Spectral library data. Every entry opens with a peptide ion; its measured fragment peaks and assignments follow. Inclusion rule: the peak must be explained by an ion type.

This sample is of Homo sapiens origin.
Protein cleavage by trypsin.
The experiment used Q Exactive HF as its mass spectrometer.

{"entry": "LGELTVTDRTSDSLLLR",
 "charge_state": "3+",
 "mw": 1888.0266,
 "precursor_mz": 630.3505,
 "m_z": [159.076,171.113,175.118,187.070,300.154,530.807,601.405,688.387,738.908,795.437,859.962,879.970,888.484],
 "h": [49.40,20.78,52.36,24.52,70.71,52.33,24.04,50.96,91.11,67.42,29.37,16.51,100.00],
 "ion": ["int. GE-28","b2","y1","int. GE","b3","y9(2+)","y5","y12(2+)","y13(2+)","y14(2+)","y15(2+)","y16-17(2+)","y16(2+)"]}
How sure: 99%

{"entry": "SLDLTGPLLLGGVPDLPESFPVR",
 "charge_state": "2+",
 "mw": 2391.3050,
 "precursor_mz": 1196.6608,
 "m_z": [175.119,211.145,268.166,316.149,324.228,371.240,512.267,530.285,569.293,605.343,666.338,797.434,831.435,892.507,944.520,1139.589,1156.593,1312.673,1369.708,1482.792,1595.881,1806.006],
 "h": [6.92,4.79,4.82,19.70,7.73,14.01,5.09,5.25,4.67,8.38,6.82,5.33,38.06,5.32,55.13,4.32,100.00,25.85,82.71,45.19,6.82,7.64],
 "ion": ["y1","int. PL","int. GPL","b3","int. PLL","y3","b5-18","b5","b6-18","y5","b7-18","b8","y7","b9-18","y8","y10-17","y10","y12","y13","y14","y15","y17"]}
How sure: 99%

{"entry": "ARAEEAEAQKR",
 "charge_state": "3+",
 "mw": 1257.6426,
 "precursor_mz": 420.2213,
 "m_z": [102.055,175.119,201.088,211.120,251.659,303.212,307.175,351.700,428.224,431.271,502.311,529.271,557.267,613.342,628.302,631.353,757.346],
 "h": [54.69,45.34,8.47,8.45,13.17,13.44,7.98,8.07,49.83,26.22,65.92,12.81,100.00,8.06,58.89,37.28,12.94],
 "ion": ["E immonium","y1","int. AE","b2-17","y4(2+)","y2","y5-18(2+)","y6(2+)","b4","y3","y4","a5","b5","y5-18","b6","y5","b7"]}
How sure: 99%